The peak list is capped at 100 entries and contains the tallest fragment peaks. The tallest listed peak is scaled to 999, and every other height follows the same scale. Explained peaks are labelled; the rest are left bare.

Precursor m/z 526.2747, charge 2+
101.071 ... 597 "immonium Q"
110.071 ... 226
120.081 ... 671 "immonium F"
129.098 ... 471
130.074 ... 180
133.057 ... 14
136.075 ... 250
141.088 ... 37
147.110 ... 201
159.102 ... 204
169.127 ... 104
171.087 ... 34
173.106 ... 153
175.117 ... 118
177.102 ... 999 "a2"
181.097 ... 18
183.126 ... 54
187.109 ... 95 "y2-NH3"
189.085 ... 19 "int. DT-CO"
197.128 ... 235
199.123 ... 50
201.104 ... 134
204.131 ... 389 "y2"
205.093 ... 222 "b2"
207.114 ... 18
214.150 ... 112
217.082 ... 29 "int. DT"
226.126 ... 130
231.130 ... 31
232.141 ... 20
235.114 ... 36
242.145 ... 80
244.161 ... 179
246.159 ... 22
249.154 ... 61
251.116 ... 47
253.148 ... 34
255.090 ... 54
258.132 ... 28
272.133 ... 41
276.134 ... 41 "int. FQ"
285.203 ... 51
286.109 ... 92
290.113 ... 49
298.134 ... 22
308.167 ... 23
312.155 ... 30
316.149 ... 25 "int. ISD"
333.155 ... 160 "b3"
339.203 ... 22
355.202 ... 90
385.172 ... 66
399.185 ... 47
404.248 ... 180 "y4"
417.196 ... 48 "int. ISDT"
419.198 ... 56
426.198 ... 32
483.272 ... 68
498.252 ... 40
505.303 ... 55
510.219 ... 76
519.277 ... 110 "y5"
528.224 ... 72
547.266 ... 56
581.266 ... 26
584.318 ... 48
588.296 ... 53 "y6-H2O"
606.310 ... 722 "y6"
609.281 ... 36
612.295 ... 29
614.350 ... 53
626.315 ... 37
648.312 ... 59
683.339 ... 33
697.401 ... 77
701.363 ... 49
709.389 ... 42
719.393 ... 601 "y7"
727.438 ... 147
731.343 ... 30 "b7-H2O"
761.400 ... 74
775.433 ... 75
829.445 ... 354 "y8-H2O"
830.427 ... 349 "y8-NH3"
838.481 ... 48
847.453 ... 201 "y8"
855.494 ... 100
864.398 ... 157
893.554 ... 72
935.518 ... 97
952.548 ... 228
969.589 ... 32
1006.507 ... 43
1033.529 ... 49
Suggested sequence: GFQISDTVGK
Est. probability: 0.99
PTMs: none
Formula: C46H74N12O16
Calculated monoisotopic mass: 1050.5346 Da
Mass error: +0.3 ppm
Matched intensity: 50%
Bond coverage: 6 of 9
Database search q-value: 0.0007
Measured neutral mass: 1050.535 Da

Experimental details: The proteins were cleaved with trypsin.